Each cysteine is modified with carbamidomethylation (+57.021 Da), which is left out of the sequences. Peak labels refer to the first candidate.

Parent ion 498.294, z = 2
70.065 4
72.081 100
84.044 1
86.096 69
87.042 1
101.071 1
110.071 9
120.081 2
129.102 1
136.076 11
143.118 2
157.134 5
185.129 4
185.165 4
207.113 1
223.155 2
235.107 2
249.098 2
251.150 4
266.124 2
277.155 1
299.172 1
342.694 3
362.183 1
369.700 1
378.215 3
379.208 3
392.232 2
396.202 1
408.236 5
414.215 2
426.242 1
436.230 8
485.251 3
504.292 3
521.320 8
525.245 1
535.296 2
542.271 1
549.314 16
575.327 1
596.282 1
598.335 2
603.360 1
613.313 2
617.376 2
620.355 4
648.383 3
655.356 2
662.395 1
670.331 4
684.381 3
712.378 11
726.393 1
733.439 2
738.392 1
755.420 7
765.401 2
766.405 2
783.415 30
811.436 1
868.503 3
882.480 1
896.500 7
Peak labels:
379.21 y3
235.11 b2
504.29 b4
617.38 b5
362.18 y3-NH3
207.11 a2
86.10 immonium L/I
120.08 immonium F
Best match: FSLRLFGR, very likely, 95%
Modified residues: none
Chemical formula: C47H74N14O10
Matched intensity: 21%
Bonds covered: 3 of 7
From protein: Isoform 5 of Myocardial zonula adherens protein (MYZAP, P0CAP1-5)
Species: Homo sapiens
Measured neutral mass: 994.573 Da

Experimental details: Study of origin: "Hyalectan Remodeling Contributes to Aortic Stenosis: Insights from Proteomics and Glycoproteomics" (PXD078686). Sample species: Homo sapiens. Human aortic valve leaflets from heart transplant donors (controls) and from patients with calcific aortic valve disease, the latter split into noncalcified and calcified regions, were profiled by extracellular matrix proteomics to study hyalectan remodelling. This dataset holds the guanidine hydrochloride (core matrisome) extracts. Sample conditions: material: aortic valve leaflet; extract: 4 M guanidine hydrochloride extract (core matrisome), deglycosylated. Digestion: trypsin. Note that the data were acquired on Q Exactive HF with HCD fragmentation.